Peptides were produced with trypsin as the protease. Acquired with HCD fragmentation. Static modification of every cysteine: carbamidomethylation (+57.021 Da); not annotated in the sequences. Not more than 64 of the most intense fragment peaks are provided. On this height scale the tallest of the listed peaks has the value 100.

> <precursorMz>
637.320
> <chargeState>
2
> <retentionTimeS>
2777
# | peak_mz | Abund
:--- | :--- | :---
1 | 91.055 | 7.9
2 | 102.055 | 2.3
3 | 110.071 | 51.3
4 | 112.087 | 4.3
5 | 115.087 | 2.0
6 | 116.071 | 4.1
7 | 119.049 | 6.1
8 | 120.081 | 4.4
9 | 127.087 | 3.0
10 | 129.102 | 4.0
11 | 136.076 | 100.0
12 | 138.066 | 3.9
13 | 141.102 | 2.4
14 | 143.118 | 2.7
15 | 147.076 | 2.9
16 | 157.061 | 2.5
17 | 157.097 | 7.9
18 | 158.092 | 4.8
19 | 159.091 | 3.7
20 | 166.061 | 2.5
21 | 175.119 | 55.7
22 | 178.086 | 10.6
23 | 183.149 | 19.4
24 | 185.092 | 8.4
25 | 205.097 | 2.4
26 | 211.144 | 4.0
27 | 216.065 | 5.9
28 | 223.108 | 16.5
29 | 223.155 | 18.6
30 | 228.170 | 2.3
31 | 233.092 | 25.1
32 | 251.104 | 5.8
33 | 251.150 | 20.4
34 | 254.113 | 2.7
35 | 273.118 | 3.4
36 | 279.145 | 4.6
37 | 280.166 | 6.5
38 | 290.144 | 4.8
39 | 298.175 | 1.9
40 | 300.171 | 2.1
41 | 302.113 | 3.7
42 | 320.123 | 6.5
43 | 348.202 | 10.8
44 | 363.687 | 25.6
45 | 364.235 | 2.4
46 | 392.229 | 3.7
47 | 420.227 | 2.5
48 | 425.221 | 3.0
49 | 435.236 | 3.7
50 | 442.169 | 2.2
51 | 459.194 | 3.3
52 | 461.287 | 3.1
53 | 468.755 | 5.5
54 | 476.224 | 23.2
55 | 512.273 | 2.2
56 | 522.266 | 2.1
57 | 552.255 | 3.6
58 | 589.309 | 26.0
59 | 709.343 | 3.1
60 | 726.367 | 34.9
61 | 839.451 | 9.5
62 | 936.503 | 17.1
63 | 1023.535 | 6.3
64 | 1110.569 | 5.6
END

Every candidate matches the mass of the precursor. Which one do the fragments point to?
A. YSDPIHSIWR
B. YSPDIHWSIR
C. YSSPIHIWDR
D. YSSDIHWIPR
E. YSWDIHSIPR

(C)
Per candidate, the matched b and y ions number 5 for A, 5 for B, 14 for C, 7 for D and 5 for E.

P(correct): 99%
Fragment matches: 110.071 imm. H; 112.087 imm. R-NH3; 136.076 imm. Y; 157.097 internal SP-CO; 158.092 y1-NH3+; 159.091 imm. W; 175.119 y1+; 183.149 internal PI-CO; 185.092 internal SP; 211.144 internal PI; 223.108 a2+; 223.155 internal IH-CO; 233.092 b2-H2O+; 251.104 b2+; 251.150 internal IH; 273.118 y2-NH3+; 280.166 internal SPI-H2O; 290.144 y2+; 298.175 internal SPI; 300.171 internal IW; 302.113 internal WD; 320.123 b3-H2O+; 348.202 internal PIH; 363.687 y5++; 364.235 internal IHI; 420.227 y6++; 435.236 internal SPIH; 459.194 y3-NH3+; 461.287 internal PIHI; 468.755 y7++; 476.224 y3+; 512.273 y8++; 552.255 internal HIWD; 589.309 y4+; 709.343 y5-NH3+; 726.367 y5+; 839.451 y6+; 936.503 y7+; 1023.535 y8+; 1110.569 y9+